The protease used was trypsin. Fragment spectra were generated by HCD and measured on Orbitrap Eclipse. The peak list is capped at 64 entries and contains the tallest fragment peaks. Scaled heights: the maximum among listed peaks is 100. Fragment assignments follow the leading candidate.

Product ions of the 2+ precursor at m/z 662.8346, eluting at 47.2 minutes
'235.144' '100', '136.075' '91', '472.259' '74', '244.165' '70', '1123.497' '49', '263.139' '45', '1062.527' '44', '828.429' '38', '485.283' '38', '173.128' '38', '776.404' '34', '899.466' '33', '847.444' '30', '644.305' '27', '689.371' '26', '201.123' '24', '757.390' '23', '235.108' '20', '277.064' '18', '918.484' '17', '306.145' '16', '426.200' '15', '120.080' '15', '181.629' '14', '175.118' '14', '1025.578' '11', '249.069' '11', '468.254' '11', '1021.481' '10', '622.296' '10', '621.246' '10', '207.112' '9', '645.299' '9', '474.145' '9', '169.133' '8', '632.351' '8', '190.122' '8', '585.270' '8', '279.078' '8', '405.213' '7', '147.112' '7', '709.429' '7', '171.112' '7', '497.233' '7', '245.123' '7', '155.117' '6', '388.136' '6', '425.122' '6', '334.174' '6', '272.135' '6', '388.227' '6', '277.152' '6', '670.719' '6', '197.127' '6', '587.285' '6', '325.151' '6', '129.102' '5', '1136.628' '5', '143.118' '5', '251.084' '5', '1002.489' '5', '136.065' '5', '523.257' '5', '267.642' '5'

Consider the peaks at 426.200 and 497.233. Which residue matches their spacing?
The residue matching the gap of 71.033 is alanine (A), residue mass 71.037.

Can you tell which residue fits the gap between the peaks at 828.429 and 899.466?
With a residue mass of 71.037, alanine (A) matches the gap of 71.037.

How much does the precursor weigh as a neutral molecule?
A neutral mass of 1323.655 Da follows from (m/z − 1.00728) × 2.

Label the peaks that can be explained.
y1 +K = 147.112, y2 +P = 244.165, y4 +PM = 472.259, y5 +D = 587.285, y6 +G = 644.305, y7 +I = 757.390, y8 +A = 828.429, y9 +A = 899.466, y10 +Y = 1062.527, b2 +YV = 263.139, b3 +Y = 426.200, b4 +A = 497.233, y1-H2O = 129.102, y10-NH3^2 = 523.257, a2 = 235.144, internal IG-CO = 143.118, internal IG = 171.112, internal YA-CO = 207.112, internal YA = 235.108, internal YAA = 306.145, internal VYA = 334.174, internal VYAA = 405.213, Y immonium = 136.075

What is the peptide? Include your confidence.
1. YVYAAIGDPMPK	99%